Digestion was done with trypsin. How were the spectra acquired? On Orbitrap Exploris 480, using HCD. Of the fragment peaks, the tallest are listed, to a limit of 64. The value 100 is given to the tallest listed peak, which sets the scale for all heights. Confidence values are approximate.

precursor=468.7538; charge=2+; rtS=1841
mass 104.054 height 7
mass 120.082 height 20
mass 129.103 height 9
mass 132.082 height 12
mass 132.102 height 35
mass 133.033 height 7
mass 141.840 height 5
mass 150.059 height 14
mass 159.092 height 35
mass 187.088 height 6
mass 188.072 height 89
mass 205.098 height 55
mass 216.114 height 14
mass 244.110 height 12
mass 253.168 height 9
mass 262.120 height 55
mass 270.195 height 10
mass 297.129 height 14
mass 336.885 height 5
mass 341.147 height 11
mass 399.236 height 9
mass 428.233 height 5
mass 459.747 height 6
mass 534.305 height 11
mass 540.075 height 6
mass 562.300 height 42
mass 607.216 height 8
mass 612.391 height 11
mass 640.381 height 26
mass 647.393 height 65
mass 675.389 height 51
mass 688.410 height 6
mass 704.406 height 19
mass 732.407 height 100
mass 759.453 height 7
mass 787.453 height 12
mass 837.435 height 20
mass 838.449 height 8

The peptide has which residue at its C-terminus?
W, tryptophan.

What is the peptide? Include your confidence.
IREYLGW (confidence 0.98)

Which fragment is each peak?
205.098 (y1), 262.120 (y2), 270.195 (b2), 399.236 (b3), 562.300 (b4), 675.389 (b5), 732.407 (b6), 187.088 (y1-H2O), 244.110 (y2-H2O), 253.168 (b2-NH3), 534.305 (a4), 647.393 (a5), 459.747 (precursor-H2O 2+), 159.092 (immonium W)